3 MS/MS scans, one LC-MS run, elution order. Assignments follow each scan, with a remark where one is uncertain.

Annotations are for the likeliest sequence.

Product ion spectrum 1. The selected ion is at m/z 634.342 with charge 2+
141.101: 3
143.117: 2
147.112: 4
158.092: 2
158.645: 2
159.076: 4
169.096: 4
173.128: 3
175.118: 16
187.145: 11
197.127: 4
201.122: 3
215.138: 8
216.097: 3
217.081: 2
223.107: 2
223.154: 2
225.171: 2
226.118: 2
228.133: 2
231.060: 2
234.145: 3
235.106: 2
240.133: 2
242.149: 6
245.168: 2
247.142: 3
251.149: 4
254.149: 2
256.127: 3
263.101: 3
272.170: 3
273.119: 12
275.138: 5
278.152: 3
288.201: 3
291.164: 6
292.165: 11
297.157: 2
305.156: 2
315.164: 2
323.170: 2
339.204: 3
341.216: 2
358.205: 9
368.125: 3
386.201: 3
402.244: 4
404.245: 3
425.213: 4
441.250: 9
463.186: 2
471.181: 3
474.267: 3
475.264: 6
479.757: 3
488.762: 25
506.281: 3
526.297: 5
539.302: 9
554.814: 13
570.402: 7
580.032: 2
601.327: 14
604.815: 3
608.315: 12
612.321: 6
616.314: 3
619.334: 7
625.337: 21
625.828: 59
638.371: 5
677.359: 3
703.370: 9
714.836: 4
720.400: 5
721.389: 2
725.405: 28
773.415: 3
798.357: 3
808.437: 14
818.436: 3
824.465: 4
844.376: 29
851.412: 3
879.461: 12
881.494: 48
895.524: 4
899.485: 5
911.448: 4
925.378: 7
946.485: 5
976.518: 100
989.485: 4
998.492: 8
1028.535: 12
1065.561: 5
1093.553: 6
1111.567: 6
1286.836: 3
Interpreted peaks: nothing assigned
Possible peptides: unassigned

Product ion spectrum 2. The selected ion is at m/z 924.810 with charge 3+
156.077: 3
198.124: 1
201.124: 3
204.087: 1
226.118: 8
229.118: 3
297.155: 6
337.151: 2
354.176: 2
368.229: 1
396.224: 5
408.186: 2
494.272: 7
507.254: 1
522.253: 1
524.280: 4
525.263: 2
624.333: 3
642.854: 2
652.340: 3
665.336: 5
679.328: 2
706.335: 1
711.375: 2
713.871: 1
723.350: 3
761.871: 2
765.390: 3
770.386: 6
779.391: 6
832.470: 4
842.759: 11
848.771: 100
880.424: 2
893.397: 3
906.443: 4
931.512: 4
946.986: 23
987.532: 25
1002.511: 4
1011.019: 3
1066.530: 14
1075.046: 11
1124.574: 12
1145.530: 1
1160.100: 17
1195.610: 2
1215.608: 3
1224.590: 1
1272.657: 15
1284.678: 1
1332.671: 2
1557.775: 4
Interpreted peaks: nothing assigned
Possible peptides: unknown

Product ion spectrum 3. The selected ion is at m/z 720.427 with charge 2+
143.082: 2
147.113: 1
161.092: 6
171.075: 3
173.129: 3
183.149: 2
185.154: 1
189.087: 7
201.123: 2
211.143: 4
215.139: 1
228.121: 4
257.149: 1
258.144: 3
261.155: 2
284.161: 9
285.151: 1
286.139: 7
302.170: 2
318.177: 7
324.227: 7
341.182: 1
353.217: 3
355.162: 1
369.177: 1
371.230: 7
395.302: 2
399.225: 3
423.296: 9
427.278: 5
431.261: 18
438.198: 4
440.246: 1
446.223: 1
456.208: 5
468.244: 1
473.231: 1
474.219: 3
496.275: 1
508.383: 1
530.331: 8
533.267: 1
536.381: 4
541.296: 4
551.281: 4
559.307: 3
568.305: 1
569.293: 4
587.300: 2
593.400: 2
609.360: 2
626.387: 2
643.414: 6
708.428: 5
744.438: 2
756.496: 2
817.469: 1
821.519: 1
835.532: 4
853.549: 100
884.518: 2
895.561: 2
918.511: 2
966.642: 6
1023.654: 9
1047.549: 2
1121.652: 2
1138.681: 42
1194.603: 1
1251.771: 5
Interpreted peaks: nothing assigned
Possible peptides: unidentified

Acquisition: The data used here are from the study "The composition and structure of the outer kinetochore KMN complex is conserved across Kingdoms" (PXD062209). The origin of the sample is Arabidopsis thaliana. Recorded for this sample: material: cell suspension culture; extract: GSrhino affinity purification, on-bead digest. The protein sample was treated with trypsin for digestion. The measurements were made on Q Exactive.